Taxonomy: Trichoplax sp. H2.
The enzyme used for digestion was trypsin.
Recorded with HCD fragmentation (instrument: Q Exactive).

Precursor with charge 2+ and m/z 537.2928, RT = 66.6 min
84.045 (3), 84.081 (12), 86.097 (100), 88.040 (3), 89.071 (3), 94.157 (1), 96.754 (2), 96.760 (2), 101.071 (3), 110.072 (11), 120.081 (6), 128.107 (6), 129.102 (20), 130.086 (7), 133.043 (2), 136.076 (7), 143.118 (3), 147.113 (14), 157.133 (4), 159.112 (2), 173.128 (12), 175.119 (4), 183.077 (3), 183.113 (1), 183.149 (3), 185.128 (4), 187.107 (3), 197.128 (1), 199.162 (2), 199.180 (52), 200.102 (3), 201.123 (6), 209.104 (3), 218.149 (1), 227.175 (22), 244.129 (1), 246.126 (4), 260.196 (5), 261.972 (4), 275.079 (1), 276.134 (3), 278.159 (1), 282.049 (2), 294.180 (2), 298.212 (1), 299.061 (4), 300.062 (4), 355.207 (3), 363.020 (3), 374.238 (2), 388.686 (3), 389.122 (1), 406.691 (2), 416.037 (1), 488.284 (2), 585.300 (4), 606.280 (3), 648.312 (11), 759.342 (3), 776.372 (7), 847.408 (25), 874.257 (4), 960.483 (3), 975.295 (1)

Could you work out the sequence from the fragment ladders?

Precursor record: m/z 537.2928 | charge 2+ | neutral mass 1072.571 Da.

The y series goes from the C-terminus, and its starting value is water plus a proton (19.018):
y1 147.113: +128.095 = K
y2 260.196: +113.083 = L/I
y3 374.238: +114.042 = N
y4 488.284: +114.046 = N
y5 648.312: +160.028 = C(+57.02)
y6 776.372: +128.060 = Q
y7 847.408: +71.036 = A
y8 960.483: +113.075 = L/I
Going from the last y ion to the whole peptide (MH+): 113.10 = L/I

Series: b; read from: N-terminus; start: a proton (1.007):
b2 227.175: +226.168 = a gap consistent with L/I + L/I
b3 298.212: +71.037 = A

With a calculated mass of 1072.570 Da, ILAQC[+57.0215]NNLK is the matched peptide. Telling L from I takes more than these masses.

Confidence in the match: 0.99
Explained peaks: {"84.05": "imm Q-NH3", "84.08": "imm K-NH3", "86.10": "imm L/I", "101.07": "imm Q", "129.10": "y1-H2O", "130.09": "y1-NH3", "133.04": "imm C(cam)", "147.11": "y1", "157.13": "int. LA-CO", "185.13": "int. LA", "199.18": "a2", "200.10": "int. AQ", "227.18": "b2", "260.20": "y2", "275.08": "int. C[+57.0215]N", "298.21": "b3", "374.24": "y3", "388.69": "y6++", "389.12": "int. C[+57.0215]NN", "488.28": "y4", "648.31": "y5", "759.34": "y6-NH3", "776.37": "y6", "847.41": "y7", "960.48": "y8"}